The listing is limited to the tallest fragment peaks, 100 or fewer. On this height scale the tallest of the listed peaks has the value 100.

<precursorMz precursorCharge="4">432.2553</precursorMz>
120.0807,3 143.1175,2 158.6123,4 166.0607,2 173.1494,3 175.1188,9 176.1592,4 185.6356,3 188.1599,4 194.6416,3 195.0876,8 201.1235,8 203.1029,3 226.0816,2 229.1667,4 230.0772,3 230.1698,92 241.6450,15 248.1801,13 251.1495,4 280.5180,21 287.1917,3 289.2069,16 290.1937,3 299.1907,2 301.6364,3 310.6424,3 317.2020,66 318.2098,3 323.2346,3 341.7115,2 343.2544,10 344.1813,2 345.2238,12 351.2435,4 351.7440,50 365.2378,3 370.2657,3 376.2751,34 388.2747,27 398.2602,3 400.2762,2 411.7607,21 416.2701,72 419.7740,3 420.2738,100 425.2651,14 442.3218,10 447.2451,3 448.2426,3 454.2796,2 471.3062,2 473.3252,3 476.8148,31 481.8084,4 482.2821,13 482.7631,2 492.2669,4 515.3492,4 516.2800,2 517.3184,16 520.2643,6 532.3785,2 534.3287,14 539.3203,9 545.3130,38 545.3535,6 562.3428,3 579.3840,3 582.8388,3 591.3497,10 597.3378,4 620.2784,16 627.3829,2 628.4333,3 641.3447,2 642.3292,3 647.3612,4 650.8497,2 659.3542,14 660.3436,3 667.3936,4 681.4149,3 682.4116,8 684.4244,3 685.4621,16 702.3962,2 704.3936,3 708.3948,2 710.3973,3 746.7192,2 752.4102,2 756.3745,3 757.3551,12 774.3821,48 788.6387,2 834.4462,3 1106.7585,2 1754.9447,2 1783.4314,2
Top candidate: [+229.1629]-SVENDIHGLRK[+229.1629] - 0.99
Modified residues: a TMT 6/10/11-plex tag on the N-terminus and a TMT 6/10/11-plex tag on K11
Theoretical neutral mass: 1724.9939 Da
Precursor mass error: -1.1 ppm
Bonds covered: 10 of 10
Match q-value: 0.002
Precursor neutral mass: 1724.992 Da
Cleavage: one end was not made by the enzyme
Order not shown by the fragments: none
Fragment assignments:
- internal HG, 195.0876
- internal ND, 230.0772
- intact tag, 230.1698
- internal IH, 251.1495
- y(5)+++, 280.5180
- a(1), 289.2069
- b(1), 317.2020
- y(6)+++, 318.2098
- y(3)++, 323.2346
- y(4)++, 351.7440
- y(1), 376.2751
- a(2), 388.2747
- b(2)-H2O, 398.2602
- y(5)-NH3++, 411.7607
- b(2), 416.2701
- y(5)++, 420.2738
- y(6)++, 476.8148
- y(2)-NH3, 515.3492
- a(3), 517.3184
- y(2), 532.3785
- y(7)++, 534.3287
- b(3), 545.3130
- y(8)-NH3++, 582.8388
- y(8)++, 591.3497
- y(3)-NH3, 628.4333
- b(4)-H2O, 641.3447
- b(4)-NH3, 642.3292
- y(9)-NH3++, 647.3612
- b(4), 659.3542
- b(5)-H2O, 756.3745
- b(5)-NH3, 757.3551
- b(5), 774.3821

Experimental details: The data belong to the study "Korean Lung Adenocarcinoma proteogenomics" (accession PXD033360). Source organism: Homo sapiens. Conditions of this sample: material: lung tissue; clinical group: never-smoker lung adenocarcinoma without EGFR or ALK alteration; extract: tryptic peptides, high-pH reversed-phase fraction, global proteome; fraction: 12. The proteins were cleaved with trypsin. The instrument in this experiment was Q Exactive; ions were fragmented by HCD.